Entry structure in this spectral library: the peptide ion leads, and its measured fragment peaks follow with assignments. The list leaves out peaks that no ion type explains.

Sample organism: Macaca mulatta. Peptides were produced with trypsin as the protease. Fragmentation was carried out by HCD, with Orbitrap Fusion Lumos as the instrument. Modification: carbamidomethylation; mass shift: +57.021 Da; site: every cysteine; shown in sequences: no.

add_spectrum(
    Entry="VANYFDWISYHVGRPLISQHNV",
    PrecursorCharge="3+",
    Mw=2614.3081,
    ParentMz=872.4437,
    data=[(159.09, 20, "immonium W"), (171.11, 51, "b2"), (186.09, 16, "internal-AN"), (215.10, 6, "y2-NH3"), (232.13, 11, "y2"), (250.12, 68, "internal-NY-CO"), (252.11, 8, "internal-HN"), (278.11, 25, "internal-NY"), (285.16, 100, "b3"), (302.11, 10, "internal-DW"), (349.15, 17, "internal-ANY"), (369.19, 45, "y3"), (387.20, 6, "internal-WIS"), (388.16, 6, "internal-SYH"), (420.23, 38, "a4"), (425.18, 13, "internal-NYF"), (448.22, 20, "b4"), (449.18, 9, "internal-FDW"), (540.21, 7, "internal-NYFD"), (550.26, 9, "internal-WISY"), (584.28, 30, "y5"), (612.24, 6, "internal-YFDW"), (678.88, 17, "y12++"), (710.32, 7, "b6"), (760.41, 14, "y13++"), (795.41, 9, "y14-NH3++"), (803.93, 51, "y14++"), (860.47, 32, "y15++"), (907.50, 24, "y8"), (944.99, 11, "y16-NH3++"), (953.50, 52, "y16++"), (1002.51, 6, "y17-NH3++"), (1003.01, 9, "y17-NH3++ 13C"), (1011.02, 62, "y17++"), (1076.05, 14, "y18-NH3++"), (1084.55, 67, "y18++"), (1115.55, 8, "b19-NH3++"), (1120.62, 54, "y10"), (1166.09, 28, "y19++"), (1202.66, 7, "y11-NH3"), (1214.59, 8, "y20-NH3++"), (1219.69, 30, "y11"), (1223.11, 25, "y20++"), (1223.61, 44, "y20++ 13C"), (1258.62, 16, "y21++"), (1356.75, 29, "y12"), (1606.84, 28, "y14"), (1719.92, 7, "y15")]
)
Confidence: 99%